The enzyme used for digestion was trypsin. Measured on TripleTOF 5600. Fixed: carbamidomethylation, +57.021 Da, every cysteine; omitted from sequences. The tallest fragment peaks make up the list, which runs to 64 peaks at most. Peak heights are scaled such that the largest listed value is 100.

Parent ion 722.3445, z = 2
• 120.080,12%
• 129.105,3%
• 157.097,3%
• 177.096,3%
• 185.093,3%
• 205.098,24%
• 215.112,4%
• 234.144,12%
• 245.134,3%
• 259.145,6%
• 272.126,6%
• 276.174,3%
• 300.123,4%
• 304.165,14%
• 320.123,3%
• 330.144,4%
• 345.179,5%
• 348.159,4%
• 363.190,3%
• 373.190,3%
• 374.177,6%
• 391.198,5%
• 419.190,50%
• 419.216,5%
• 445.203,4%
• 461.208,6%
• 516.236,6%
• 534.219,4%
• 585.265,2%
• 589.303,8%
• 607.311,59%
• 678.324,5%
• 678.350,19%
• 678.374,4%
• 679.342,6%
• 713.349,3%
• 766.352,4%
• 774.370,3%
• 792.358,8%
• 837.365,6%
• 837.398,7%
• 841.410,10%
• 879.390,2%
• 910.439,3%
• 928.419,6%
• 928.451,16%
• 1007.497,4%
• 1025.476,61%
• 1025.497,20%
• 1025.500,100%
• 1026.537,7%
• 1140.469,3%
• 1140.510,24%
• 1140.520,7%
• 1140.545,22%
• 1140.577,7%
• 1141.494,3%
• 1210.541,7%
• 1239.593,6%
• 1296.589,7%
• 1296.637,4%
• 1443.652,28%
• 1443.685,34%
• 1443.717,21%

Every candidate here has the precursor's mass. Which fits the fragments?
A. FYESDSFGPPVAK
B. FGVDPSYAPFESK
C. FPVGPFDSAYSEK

Candidate B. Count the b and y ions that match: 1 for A, 17 for B and 2 for C.

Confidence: very high
Peaks accounted for:
ion	m/z
y2	234.144
y3	363.190
y5	607.311
y6	678.350
y7	841.410
y8	928.451
y9	1025.497
y10	1140.520
y11	1239.593
y12	1296.589
b2	205.098
b3	304.165
b4	419.190
b5	516.236
b7	766.352
b8	837.365
b11	1210.541
y3-18	345.179
y5-18	589.303
y8-18	910.439
y9-18	1007.497
b6-18	585.265
a3	276.174
a4	391.198
parent-18^2+	713.349
parent	1443.685
GV internal	157.097
PS internal	185.093
GVD internal	272.126
PSY-18 internal	330.144
PSY internal	348.159
imm. F	120.080